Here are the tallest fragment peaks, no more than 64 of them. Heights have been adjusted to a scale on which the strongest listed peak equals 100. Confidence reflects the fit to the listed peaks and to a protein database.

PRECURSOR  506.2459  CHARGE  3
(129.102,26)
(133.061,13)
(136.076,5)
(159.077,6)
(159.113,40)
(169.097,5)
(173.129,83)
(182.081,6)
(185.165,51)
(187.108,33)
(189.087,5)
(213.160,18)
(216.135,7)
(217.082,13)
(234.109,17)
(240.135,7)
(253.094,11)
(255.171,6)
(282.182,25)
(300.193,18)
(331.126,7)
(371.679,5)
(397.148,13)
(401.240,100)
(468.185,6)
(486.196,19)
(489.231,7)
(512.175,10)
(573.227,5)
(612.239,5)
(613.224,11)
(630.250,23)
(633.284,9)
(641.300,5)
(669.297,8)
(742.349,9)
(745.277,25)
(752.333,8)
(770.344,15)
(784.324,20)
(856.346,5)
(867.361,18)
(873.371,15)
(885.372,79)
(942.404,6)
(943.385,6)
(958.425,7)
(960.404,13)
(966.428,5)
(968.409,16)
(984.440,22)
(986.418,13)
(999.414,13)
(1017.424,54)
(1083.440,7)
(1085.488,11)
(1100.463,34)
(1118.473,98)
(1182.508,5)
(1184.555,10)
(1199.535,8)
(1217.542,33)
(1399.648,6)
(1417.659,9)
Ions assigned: {"133.061": "y(1)", "234.109": "y(2)", "486.196": "y(4)", "573.227": "y(5)", "630.250": "y(6)", "745.277": "y(7)", "873.371": "y(8)", "960.404": "y(9)", "1017.424": "y(10)", "1118.473": "y(11)", "1217.542": "y(12)", "1417.659": "y(14)", "187.108": "b(2)", "300.193": "b(3)", "217.082": "y(2)-NH3", "331.126": "y(3)-H2O", "468.185": "y(4)-H2O", "612.239": "y(6)-H2O", "613.224": "y(6)-NH3", "856.346": "y(8)-NH3", "943.385": "y(9)-NH3", "999.414": "y(10)-H2O", "1100.463": "y(11)-H2O", "1199.535": "y(12)-H2O", "1399.648": "y(14)-H2O", "169.097": "b(2)-H2O", "282.182": "b(3)-H2O", "159.113": "a(2)", "159.077": "int. TG", "185.165": "int. LV-CO", "213.160": "int. LV", "216.135": "int. SK", "253.094": "int. HD", "397.148": "int. DGSH", "401.240": "int. SLVT"}
Match: VSLVTGSKDGSHDTN, probability 99%
Chemical formula: C61H101N19O26
Theoretical neutral mass: 1515.7165 Da
Intensity explained: 64%
Backbone bonds with an ion: 13 of 14
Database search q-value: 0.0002
Protein: Annexin (nex-1, G5EEA8)
Measured neutral mass: 1515.716 Da
Termini: one end was not made by the enzyme
Residues the ladder does not order: H12-D13

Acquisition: The biological source of the sample is Caenorhabditis elegans. Conditions of this sample: strain: syp-4::ha(ie29); gfp::cosa-1(meIs8); genotype: HA-tagged SYP-4, GFP-tagged COSA-1; material: meiotic nuclei from germline; time: young adult (48 hours after L1); medium: peptone-enriched nematode growth medium with E. coli OP50; treatment: bait: anti-HA antibody (SYP-4::HA); extract: anti-HA immunoprecipitation, in-gel digestion. The sample was digested using chymotrypsin.